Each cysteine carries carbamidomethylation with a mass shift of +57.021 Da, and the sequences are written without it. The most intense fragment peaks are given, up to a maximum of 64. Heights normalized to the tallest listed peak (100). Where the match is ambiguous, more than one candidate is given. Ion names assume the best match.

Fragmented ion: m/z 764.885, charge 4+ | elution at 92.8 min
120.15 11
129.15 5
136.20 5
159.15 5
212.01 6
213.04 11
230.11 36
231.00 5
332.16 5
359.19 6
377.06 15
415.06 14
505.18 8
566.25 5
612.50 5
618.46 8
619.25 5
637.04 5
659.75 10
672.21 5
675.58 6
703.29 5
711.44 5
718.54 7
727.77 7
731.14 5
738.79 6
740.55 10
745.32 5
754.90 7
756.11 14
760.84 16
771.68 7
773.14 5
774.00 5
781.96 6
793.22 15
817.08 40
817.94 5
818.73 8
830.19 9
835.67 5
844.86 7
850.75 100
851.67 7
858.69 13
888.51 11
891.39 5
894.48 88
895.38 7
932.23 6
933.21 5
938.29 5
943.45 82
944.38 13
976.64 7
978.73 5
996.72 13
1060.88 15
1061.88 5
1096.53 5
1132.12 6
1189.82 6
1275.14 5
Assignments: 711.44 y_7 | 976.64 y_9 +HK | 659.75 y_12^2 +DIL | 830.19 y_15^2 +LID | 858.69 y_16^2 +G | 932.23 y_17^2 +F | 996.72 y_18^2 +E | 1060.88 y_19^2 +K | 793.22 y_22^3 +DAA | 817.08 y_23^3 +A | 1275.14 y_24^2 +T | 850.75 y_24^3 | 894.48 y_25^3 +M | 943.45 y_26^3 +F | 230.11 b_2 +DN | 377.06 b_3 +F | 756.11 b_14^2 | 212.01 b_2-H2O | 213.04 b_2-NH3 | 359.19 b_3-H2O | 888.51 y_25-H2O^3 or y_25-NH3^3 | 760.84 precursor-H2O^4 | 120.15 Imm-F
Sequence: DNFMTADAAKEFGLIDDILHKRPEPAAA (confidence 0.99)
Modifications: none | Chemical formula: C135H210N36O43S | Calculated mass: 3055.5073 Da | Bonds covered: 14 of 27 | Protein: ATP-dependent Clp protease proteolytic subunit (clpP, A9W5F5) | Measured neutral mass: 3055.511 Da | Stretches of unproven order: D1-N2, D7-A9, I15-D16, D17-L19, H20-K21, R22-A28

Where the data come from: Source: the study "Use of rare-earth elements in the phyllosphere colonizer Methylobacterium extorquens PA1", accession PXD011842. Sample species: Methylorubrum extorquens PA1. Digestion was done with trypsin. Acquisition: HCD on Orbitrap Fusion. Fragments were measured at unit resolution, so match them within 0.5 m/z.